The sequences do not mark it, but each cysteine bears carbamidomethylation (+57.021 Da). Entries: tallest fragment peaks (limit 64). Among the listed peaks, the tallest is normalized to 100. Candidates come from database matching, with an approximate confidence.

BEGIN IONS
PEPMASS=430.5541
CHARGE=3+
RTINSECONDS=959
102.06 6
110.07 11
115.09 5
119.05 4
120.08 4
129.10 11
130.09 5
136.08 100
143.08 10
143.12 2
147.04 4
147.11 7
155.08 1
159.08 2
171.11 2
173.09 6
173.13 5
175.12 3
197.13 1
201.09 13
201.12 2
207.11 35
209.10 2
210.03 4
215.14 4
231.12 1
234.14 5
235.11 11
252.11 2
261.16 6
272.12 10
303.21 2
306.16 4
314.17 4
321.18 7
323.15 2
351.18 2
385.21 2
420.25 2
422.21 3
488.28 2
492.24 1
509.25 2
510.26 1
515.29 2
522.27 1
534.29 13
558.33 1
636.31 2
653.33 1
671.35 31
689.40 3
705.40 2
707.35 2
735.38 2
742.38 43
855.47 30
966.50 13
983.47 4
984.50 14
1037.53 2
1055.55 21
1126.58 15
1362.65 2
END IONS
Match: YAAEIAHNVSSK (99%)
Molecular formula: C56H88N16O19
Error: -0.5 ppm
Intensity explained: 85%
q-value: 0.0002
Source protein: Ribosomal protein L32, putative (ACA1_334790, L8GXK0)
Position in protein: 93-104
Observed mass: 1288.640 Da
What each peak is: 147.11 = y1 +K | 234.14 = y2 +S | 321.18 = y3 +S | 420.25 = y4 +V | 534.29 = y5 +N | 671.35 = y6 +H | 742.38 = y7 +A | 855.47 = y8 +I | 984.50 = y9 +E | 1055.55 = y10 +A | 1126.58 = y11 +A | 235.11 = b2 +YA | 129.10 = y1-H2O | 130.09 = y1-NH3 | 653.33 = y6-H2O | 966.50 = y9-H2O | 1037.53 = y10-H2O | 207.11 = a2 | 115.09 = internal AA-CO | 143.08 = internal AA | 173.09 = internal AE-CO | 201.09 = internal AE | 209.10 = internal AH | 252.11 = internal HN | 272.12 = internal AAE | 314.17 = internal AEI | 323.15 = internal AHN | 351.18 = internal HNV | 385.21 = internal AAEI | 422.21 = internal AHNV | 102.06 = imm E | 110.07 = imm H | 136.08 = imm Y

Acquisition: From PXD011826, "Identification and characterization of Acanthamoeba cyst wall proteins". The sample analysed here came from Acanthamoeba castellanii str. Neff. Experimental condition: strain: Neff; material: purified mature cyst walls. Enzyme used for proteolysis: trypsin.